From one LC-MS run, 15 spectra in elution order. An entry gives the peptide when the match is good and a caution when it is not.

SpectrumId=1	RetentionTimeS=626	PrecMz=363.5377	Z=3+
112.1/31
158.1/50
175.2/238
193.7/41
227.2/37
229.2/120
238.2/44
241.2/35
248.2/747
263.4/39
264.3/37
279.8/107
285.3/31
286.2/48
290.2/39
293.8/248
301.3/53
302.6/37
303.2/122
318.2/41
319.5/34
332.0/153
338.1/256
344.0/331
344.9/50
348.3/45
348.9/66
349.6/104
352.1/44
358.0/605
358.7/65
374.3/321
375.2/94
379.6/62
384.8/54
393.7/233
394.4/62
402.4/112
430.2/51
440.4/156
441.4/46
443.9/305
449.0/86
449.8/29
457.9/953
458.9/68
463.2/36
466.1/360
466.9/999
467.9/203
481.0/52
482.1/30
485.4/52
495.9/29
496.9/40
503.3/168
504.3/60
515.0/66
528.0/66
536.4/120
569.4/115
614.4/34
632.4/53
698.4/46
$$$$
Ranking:
1. (tmt)-AREEAQR | 50%
2. (tmt)-RAEEAQR | 40%
Ions assigned (first sequence): {"y1": 175.2, "y2": 303.2, "y3": 374.3, "y4": 503.3, "y5": 632.4, "b1": 301.3, "b2(2+)": 229.2, "b3(2+)": 293.8, "b5(2+)": 393.7, "b6(2+)": 457.9, "b2-17": 440.4, "b3-17": 569.4, "b6-18(2+)": 449.0, "y3 isotope": 375.2, "b2-17 isotope": 441.4, "y4 isotope": 504.3}

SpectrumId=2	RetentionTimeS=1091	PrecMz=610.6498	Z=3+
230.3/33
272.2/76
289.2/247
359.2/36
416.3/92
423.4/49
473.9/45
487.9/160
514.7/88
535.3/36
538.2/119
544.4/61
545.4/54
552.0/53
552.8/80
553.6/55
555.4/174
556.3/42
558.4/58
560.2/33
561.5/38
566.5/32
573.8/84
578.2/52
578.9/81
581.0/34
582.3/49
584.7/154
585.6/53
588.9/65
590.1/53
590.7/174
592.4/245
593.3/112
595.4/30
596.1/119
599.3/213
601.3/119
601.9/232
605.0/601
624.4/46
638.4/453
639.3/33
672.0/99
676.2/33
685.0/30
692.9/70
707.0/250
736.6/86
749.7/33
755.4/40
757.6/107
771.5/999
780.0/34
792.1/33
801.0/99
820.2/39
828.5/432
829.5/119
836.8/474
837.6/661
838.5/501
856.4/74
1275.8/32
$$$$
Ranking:
1. (tmt)-EEK(tmt)ETAEHENR | 99%
Mass error: -2.5 ppm
Source protein: Equilibrative nucleobase transporter 1 (SLC43A3, Q8NBI5)
Organism: Homo sapiens
Ions assigned: {"y2": 289.2, "y4": 555.4, "y6": 755.4, "y7": 856.4, "y9(2+)": 672.0, "y10(2+)": 736.6, "b1": 359.2, "b3(2+)": 423.4, "b4(2+)": 487.9, "b6(2+)": 573.8, "b7": 1275.8, "b7(2+)": 638.4, "b8(2+)": 707.0, "b9(2+)": 771.5, "b9(3+)": 514.7, "b10(2+)": 828.5, "b10(3+)": 552.8, "y2-17": 272.2, "y4-17 or b5(2+)": 538.2, "parent-18(3+)": 605.0, "y4 isotope": 556.3}

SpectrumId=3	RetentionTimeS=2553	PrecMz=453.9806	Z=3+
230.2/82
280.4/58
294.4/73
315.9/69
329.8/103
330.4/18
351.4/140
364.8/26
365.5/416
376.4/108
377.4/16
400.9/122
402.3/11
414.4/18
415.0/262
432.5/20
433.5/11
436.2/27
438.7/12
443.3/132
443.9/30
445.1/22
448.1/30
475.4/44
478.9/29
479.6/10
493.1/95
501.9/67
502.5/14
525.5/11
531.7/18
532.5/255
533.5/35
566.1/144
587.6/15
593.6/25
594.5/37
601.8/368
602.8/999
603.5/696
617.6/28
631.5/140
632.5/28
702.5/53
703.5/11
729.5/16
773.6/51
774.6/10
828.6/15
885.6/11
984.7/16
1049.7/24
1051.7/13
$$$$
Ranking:
1. (tmt)-K(tmt)AAVGVK(tmt) | 99%
Mass error: -1.3 ppm
Source protein: Large ribosomal subunit protein uL4 (RPL4, P36578)
Organism: Homo sapiens
Ions assigned: {"y1": 376.4, "y2": 475.4, "y3": 532.5, "y4": 631.5, "y5": 702.5, "y6": 773.6, "b1(2+)": 294.4, "b2(2+)": 329.8, "b3": 729.5, "b3(2+)": 365.5, "b4": 828.6, "b4(2+)": 415.0, "b5": 885.6, "b5(2+)": 443.3, "b6": 984.7, "b6(2+)": 493.1, "parent-18(3+)": 448.1, "y1 isotope": 377.4, "y3 isotope": 533.5, "y4 isotope": 632.5, "y5 isotope": 703.5, "y6 isotope": 774.6}

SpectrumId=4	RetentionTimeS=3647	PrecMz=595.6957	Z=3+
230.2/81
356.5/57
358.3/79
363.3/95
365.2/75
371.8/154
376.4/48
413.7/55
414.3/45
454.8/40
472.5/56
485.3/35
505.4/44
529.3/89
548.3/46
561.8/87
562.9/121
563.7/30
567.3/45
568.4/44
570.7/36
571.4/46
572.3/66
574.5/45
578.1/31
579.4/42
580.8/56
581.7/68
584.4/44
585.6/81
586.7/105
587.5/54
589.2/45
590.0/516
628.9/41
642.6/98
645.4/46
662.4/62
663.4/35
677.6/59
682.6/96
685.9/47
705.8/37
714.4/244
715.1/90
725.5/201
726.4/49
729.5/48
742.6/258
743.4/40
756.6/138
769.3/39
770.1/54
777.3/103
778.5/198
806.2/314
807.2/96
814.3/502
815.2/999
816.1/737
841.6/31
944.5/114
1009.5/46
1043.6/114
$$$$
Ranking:
1. (tmt)-QGNLSSQVPLK(tmt)R | 99%
Mass error: -1.2 ppm
Source protein: DNA-dependent protein kinase catalytic subunit (PRKDC, P78527)
Organism: Homo sapiens
Ions assigned: {"y3": 645.4, "y4": 742.6, "y4(2+)": 371.8, "y5": 841.6, "y6(2+)": 485.3, "y8(2+)": 572.3, "y9(2+)": 628.9, "y10(2+)": 685.9, "y11(2+)": 714.4, "b1": 358.3, "b3": 529.3, "b5": 729.5, "b7": 944.5, "b8": 1043.6, "b11(2+)": 806.2, "y4-17": 725.5, "b9-18(2+)": 561.8, "parent-18(3+)": 590.0, "y4-17 isotope": 726.4, "y4 isotope": 743.4}

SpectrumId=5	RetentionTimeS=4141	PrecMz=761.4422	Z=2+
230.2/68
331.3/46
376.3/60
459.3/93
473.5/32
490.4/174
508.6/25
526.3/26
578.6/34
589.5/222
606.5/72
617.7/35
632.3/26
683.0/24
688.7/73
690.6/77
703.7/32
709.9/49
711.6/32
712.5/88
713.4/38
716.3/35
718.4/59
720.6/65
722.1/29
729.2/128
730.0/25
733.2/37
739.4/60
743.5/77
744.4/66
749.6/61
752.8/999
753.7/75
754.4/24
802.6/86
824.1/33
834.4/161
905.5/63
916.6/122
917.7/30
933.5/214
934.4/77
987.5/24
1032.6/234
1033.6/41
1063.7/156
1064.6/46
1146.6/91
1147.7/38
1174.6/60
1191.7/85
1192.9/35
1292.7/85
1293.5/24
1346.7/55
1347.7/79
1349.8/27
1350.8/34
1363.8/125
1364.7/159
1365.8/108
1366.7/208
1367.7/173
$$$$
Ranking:
1. (tmt)-TQFNNVVNK(tmt) | 99%
Mass error: -1.2 ppm
Source protein: Nesprin-1 (SYNE1, Q8NF91)
Organism: Homo sapiens
Ions assigned: {"y1": 376.3, "y2": 490.4, "y3": 589.5, "y5": 802.6, "y6": 916.6, "y7": 1063.7, "y8": 1191.7, "b1": 331.3, "b2": 459.3, "b3": 606.5, "b5": 834.4, "b6": 933.5, "b7": 1032.6, "b8": 1146.6, "parent-18(2+)": 752.8, "y6 isotope": 917.7, "b6 isotope": 934.4, "b7 isotope": 1033.6, "y7 isotope": 1064.6, "b8 isotope": 1147.7}

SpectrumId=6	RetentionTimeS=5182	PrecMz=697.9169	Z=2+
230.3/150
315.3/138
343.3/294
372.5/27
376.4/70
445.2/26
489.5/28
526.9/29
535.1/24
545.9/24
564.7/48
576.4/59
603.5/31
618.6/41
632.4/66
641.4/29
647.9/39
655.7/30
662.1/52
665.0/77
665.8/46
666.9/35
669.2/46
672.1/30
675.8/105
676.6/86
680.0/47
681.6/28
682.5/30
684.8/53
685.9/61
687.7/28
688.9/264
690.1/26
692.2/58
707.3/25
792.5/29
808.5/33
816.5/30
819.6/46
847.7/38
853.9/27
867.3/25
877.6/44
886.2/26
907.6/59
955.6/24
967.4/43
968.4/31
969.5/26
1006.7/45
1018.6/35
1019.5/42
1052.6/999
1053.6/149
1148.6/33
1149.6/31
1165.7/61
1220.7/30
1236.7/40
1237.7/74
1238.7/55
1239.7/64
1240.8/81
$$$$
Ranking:
1. (tmt)-IPYSESIK(tmt) | 99%
Mass error: -2.2 ppm
Source protein: E3 ubiquitin-protein ligase UBR2 (UBR2, Q8IWV8)
Organism: Homo sapiens
Ions assigned: {"y1": 376.4, "y2": 489.5, "y3": 576.4, "y5": 792.5, "y6": 955.6, "y7": 1052.6, "y7(2+)": 526.9, "b1": 343.3, "b3": 603.5, "b5": 819.6, "b7": 1019.5, "a1": 315.3, "parent-18(2+)": 688.9, "y7 isotope": 1053.6}

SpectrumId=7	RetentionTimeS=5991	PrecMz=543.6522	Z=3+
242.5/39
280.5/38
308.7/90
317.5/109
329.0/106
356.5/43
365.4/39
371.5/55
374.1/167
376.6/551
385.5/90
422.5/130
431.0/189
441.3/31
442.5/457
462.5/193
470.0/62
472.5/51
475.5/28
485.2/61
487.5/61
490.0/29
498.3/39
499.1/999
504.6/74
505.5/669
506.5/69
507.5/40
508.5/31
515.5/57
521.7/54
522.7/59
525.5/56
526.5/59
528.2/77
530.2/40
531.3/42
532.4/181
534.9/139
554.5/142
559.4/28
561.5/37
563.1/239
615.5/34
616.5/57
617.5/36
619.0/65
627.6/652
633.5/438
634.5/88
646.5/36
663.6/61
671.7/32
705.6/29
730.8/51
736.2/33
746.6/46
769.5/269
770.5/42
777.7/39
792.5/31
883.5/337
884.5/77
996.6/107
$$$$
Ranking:
1. (tmt)-TMPPINLQEK(tmt) | 99%
Mass error: -1.6 ppm
Source protein: Enhancer of mRNA-decapping protein 4 (EDC4, Q6P2E9)
Organism: Homo sapiens
Ions assigned: {"y2": 505.5, "y3": 633.5, "y3(2+)": 317.5, "y4": 746.6, "y4(2+)": 374.1, "y5(2+)": 431.0, "b3": 559.4, "b4(2+)": 329.0, "b5": 769.5, "b5(2+)": 385.5, "b6": 883.5, "b6(2+)": 442.5, "b7": 996.6, "b7(2+)": 499.1, "b8(2+)": 563.1, "b9(2+)": 627.6, "y3-18": 615.5, "y3-17": 616.5, "b5-18(2+) or y1": 376.6, "y2 isotope": 506.5, "y3 isotope": 634.5, "b5 isotope": 770.5, "b6 isotope": 884.5}

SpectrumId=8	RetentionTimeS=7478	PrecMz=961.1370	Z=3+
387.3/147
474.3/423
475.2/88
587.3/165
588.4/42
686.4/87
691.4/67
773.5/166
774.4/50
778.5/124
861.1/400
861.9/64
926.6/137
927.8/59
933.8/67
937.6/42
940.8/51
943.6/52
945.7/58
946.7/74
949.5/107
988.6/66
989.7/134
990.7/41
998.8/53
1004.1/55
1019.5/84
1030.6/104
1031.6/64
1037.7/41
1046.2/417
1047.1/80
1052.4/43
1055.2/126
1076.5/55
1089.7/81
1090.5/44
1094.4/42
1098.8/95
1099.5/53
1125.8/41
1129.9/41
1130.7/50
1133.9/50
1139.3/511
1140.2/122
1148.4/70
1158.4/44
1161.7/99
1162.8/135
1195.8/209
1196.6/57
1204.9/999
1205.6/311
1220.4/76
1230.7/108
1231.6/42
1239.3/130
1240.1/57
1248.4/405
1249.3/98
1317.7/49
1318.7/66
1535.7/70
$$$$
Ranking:
1. (tmt)-MTTQSPLNQSSMNAMGSLSVLSPDR | 99%
Mass error: -3.2 ppm
Source protein: Stalled ribosome sensor GCN1 (GCN1, Q92616)
Organism: Homo sapiens
Ions assigned: {"y3": 387.3, "y4": 474.3, "y5": 587.3, "y6": 686.4, "y7": 773.5, "y10": 1030.6, "y11": 1161.7, "y19(2+)": 1004.1, "b4": 691.4, "b5": 778.5, "b7": 988.6, "b9": 1230.7, "b10": 1317.7, "b12": 1535.7, "b14(2+)": 861.1, "b15(2+)": 926.6, "b18(2+)": 1055.2, "b19(2+)": 1098.8, "b20(2+)": 1148.4, "b21(2+)": 1204.9, "b22(2+)": 1248.4, "b17-18(2+)": 989.7, "b18-18(2+)": 1046.2, "b19-18(2+)": 1089.7, "b20-18(2+)": 1139.3, "b21-18(2+)": 1195.8, "b22-18(2+)": 1239.3, "y4 isotope": 475.2, "y5 isotope": 588.4, "y7 isotope": 774.4, "y10 isotope": 1031.6, "b9 isotope": 1231.6}

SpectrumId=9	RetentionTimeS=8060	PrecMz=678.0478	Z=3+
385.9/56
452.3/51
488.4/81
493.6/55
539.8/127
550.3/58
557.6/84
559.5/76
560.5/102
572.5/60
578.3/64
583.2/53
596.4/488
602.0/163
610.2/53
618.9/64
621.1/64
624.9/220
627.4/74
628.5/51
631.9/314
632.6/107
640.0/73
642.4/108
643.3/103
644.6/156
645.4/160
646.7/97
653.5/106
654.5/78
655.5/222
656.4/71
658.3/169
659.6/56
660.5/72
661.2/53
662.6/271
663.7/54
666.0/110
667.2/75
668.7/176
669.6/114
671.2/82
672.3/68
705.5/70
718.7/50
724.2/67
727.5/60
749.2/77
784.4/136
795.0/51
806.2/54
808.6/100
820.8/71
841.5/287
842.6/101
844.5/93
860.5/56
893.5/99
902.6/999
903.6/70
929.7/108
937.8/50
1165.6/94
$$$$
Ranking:
1. (tmt)-WGSLPPPGGLGGPWVAVR | 90%
Mass error: -2.0 ppm
Source protein: Probable N-acetyltransferase 14 (NAT14, Q8WUY8)
Organism: Homo sapiens
Ions assigned: {"y6": 727.5, "y7": 784.4, "y8": 841.5, "y12": 1165.6, "y13(2+)": 631.9, "b3": 560.5, "b9(2+)": 539.8, "b10(2+)": 596.4, "b11(2+)": 624.9, "b12(2+)": 653.5, "b14(2+)": 795.0, "b15(2+)": 844.5, "b17(2+)": 929.7, "b4-18": 655.5, "b12-18(2+)": 644.6, "b4-18 isotope": 656.4, "y8 isotope": 842.6}

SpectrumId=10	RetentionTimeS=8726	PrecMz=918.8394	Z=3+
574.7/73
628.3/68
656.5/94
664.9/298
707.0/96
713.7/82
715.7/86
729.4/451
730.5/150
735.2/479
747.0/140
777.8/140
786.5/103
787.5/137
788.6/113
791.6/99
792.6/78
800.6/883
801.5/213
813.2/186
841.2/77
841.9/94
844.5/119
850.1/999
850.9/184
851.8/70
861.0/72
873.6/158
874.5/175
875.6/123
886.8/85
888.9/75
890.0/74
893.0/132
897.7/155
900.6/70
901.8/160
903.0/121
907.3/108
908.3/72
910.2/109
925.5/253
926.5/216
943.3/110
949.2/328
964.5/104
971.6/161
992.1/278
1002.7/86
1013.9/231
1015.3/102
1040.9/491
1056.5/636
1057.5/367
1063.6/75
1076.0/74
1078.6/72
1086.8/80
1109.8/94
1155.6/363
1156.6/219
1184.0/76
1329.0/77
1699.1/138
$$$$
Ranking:
1. (tmt)-LVTIMLANNETGIVMPVPEISQR | 90%
Mass error: -2.1 ppm
Source protein: Selenocysteine lyase (SCLY, Q96I15)
Organism: Homo sapiens
Ions assigned: {"y6": 729.4, "y8": 925.5, "y9": 1056.5, "y10": 1155.6, "b4": 656.5, "b5": 787.5, "b6": 900.6, "b7": 971.6, "b10(2+)": 664.9, "b11(2+)": 715.7, "b13(2+)": 800.6, "b14": 1699.1, "b14(2+)": 850.1, "b17(2+)": 1013.9, "b12-18(2+)": 735.2, "b13-18(2+)": 791.6, "b14-18(2+)": 841.2, "y6 isotope": 730.5, "y9 isotope": 1057.5, "y10 isotope": 1156.6}

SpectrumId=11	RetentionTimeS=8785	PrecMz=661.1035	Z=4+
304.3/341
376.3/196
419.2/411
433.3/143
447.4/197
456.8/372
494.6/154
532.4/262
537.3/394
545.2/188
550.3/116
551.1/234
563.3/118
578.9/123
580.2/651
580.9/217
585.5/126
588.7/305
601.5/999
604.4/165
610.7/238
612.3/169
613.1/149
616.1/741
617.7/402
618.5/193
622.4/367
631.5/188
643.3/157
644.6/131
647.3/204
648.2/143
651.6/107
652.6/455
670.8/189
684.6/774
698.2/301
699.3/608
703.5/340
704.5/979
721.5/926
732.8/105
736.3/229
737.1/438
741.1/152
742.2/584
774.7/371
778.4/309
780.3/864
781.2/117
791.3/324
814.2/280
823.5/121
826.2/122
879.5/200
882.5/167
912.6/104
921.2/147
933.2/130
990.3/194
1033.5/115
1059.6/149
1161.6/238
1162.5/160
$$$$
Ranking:
1. (tmt)-RLLEEFVNHIQELQIMDER | 95%
Mass error: -1.8 ppm
Source protein: Exocyst complex component 5 (EXOC5, O00471)
Organism: Homo sapiens
Ions assigned: {"y2": 304.3, "y3": 419.2, "y4": 550.3, "y6": 791.3, "y8": 1033.5, "y9": 1161.6, "b8(2+)": 616.1, "b9(2+)": 684.6, "b9(3+)": 456.8, "b10(2+)": 741.1, "b10(3+)": 494.6, "b11(3+)": 537.3, "b12(3+)": 580.2, "b14(2+)": 990.3, "b15(3+)": 698.2, "b16(3+)": 742.2, "b17(3+)": 780.3, "y9 isotope": 1162.5}

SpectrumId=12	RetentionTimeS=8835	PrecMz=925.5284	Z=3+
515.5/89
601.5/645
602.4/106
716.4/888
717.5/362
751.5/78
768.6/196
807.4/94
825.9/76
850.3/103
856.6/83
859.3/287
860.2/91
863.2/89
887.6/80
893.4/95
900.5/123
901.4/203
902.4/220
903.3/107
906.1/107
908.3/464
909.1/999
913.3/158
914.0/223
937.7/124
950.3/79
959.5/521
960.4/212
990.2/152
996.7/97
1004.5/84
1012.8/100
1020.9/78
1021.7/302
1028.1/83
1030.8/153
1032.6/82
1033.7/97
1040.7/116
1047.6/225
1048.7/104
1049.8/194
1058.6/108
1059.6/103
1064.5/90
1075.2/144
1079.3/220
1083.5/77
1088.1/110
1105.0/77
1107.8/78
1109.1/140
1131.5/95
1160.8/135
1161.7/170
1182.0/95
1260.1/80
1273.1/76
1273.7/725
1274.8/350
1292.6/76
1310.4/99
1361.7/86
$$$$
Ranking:
1. (tmt)-IFTLETILISNNQVGSVDPQK(tmt) | 90%
Mass error: +0.1 ppm
Source protein: Leucine-rich repeat-containing protein 40 (LRRC40, Q9H9A6)
Organism: Homo sapiens
Ions assigned: {"y3": 601.5, "y4": 716.4, "y6": 902.4, "y7": 959.5, "y8": 1058.6, "y12(2+)": 751.5, "b7": 1047.6, "b8": 1160.8, "b9": 1273.7, "b13(2+)": 859.3, "b14(2+)": 908.3, "y3 isotope": 602.4, "y4 isotope": 717.5, "y6 isotope": 903.3, "y7 isotope": 960.4, "b7 isotope": 1048.7, "b9 isotope": 1274.8}

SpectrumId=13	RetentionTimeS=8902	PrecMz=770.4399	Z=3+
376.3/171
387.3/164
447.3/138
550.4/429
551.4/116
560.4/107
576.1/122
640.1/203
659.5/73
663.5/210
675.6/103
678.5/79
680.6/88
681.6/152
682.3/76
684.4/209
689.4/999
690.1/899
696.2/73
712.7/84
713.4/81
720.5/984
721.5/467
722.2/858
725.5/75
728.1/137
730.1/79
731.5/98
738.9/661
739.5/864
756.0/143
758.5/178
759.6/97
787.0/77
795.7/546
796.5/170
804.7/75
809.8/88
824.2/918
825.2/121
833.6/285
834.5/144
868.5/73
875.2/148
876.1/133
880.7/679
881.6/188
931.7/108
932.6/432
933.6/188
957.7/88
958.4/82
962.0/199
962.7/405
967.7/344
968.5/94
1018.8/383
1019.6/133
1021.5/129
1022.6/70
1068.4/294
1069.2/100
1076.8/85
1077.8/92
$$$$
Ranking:
1. (tmt)-VFSSSQGVEQVVLGLYIVR | 90%
Mass error: -0.6 ppm
Source protein: U6 snRNA-associated Sm-like protein LSm8 (LSM8, O95777)
Organism: Homo sapiens
Ions assigned: {"y3": 387.3, "y4": 550.4, "y5": 663.5, "y6": 720.5, "y7": 833.6, "y8": 932.6, "b8": 1021.5, "b9(2+)": 576.1, "b10(2+)": 640.1, "b11(2+)": 689.4, "b12(2+)": 738.9, "b13(2+)": 795.7, "b14(2+)": 824.2, "b15(2+)": 880.7, "b16(2+)": 962.0, "b17(2+)": 1018.8, "b18(2+)": 1068.4, "b11-18(2+)": 680.6, "b12-18(2+)": 730.1, "y4 isotope": 551.4, "y6 isotope": 721.5, "y7 isotope": 834.5, "y8 isotope": 933.6, "b8 isotope": 1022.6}

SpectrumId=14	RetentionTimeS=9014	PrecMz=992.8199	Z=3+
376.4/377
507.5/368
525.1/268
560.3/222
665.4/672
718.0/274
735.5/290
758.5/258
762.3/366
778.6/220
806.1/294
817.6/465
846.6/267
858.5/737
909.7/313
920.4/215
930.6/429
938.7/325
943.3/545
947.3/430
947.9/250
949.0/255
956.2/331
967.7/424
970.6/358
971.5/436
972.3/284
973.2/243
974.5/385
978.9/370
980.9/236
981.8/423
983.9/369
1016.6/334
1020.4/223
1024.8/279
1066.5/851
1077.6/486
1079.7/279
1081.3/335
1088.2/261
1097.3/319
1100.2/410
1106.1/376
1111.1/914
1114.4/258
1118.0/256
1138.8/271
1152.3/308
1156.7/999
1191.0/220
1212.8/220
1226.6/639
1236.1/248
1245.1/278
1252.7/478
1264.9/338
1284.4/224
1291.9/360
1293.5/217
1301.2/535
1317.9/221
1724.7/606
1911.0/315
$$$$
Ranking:
1. (tmt)-C(cam)GIWALFGSDDC(cam)LSVQC(cam)LSAMK(tmt) | 99%
Mass error: -1.4 ppm
Source protein: Asparagine synthetase [glutamine-hydrolyzing] (ASNS, P08243)
Organism: Homo sapiens
Ions assigned: {"y1": 376.4, "y2": 507.5, "y4": 665.4, "y5": 778.6, "y6": 938.7, "y7": 1066.5, "y9": 1252.7, "b3": 560.3, "b5": 817.6, "b6": 930.6, "b7": 1077.6, "b13": 1724.7, "b15": 1911.0, "b15(2+)": 956.2, "b16(2+)": 1020.4, "b17(2+)": 1100.2, "b18(2+)": 1156.7, "b21(2+)": 1301.2, "y6-18": 920.4, "b15-18(2+)": 947.3, "b19-18(2+)": 1191.0}

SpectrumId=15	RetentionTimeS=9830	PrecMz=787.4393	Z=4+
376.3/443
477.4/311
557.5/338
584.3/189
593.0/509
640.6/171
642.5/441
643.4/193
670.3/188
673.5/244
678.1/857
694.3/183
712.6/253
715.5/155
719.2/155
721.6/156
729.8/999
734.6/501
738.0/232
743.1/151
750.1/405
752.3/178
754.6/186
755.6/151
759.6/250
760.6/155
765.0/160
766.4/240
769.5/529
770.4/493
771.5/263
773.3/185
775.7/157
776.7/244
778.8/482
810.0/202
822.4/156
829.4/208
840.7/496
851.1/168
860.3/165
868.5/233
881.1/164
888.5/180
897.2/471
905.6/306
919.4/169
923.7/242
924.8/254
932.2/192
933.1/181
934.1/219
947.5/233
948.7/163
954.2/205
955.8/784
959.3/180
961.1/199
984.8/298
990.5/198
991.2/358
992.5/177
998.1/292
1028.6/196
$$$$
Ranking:
1. (tmt)-AELAEQEIAVALQDVGISLVNNYTK(tmt) | 99%
Mass error: +0.1 ppm
Source protein: Intermembrane lipid transfer protein VPS13A (VPS13A, Q96RL7)
Organism: Homo sapiens
Ions assigned: {"y1": 376.3, "y2": 477.4, "y5": 868.5, "y12(2+)": 776.7, "y13(2+)": 840.7, "y14(2+)": 897.2, "b12(2+)": 734.6, "b15(2+)": 905.6, "b16(2+)": 934.1, "b17(2+)": 990.5}

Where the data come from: Sample: Homo sapiens. The proteins had been digested by trypsin. Spectra were acquired by CID fragmentation; the instrument was Orbitrap Fusion Lumos. Fragment masses are of low resolution, good to about 0.5 m/z.